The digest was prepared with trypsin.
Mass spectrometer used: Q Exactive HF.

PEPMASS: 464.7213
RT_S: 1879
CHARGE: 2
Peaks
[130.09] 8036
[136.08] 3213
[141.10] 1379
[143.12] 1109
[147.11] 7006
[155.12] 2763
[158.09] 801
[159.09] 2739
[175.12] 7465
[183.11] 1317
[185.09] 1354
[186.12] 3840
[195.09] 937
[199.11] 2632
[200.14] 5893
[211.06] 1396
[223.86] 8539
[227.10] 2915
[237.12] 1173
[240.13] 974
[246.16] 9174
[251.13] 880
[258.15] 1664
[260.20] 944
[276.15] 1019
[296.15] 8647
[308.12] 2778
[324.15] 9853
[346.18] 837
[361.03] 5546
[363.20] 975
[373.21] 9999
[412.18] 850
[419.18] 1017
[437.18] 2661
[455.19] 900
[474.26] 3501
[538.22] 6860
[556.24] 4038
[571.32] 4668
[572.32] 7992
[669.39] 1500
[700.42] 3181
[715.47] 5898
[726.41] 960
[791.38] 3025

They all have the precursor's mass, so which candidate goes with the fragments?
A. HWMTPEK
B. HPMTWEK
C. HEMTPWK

Selected: A, HWMTPEK. For the b and y ions, the match counts are 8 for A, 3 for B and 2 for C.

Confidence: very high
Fragment annotation: y1 (147.11), y2 (276.15), y3 (373.21), y4 (474.26), y6 (791.38), b2 (324.15), b3 (455.19), b4 (556.24), y1-17 (130.09), y2-18 (258.15), b3-18 (437.18), b4-18 (538.22), a2 (296.15), int TP (199.11), int PE (227.10), int WMT (419.18), imm(W) (159.09)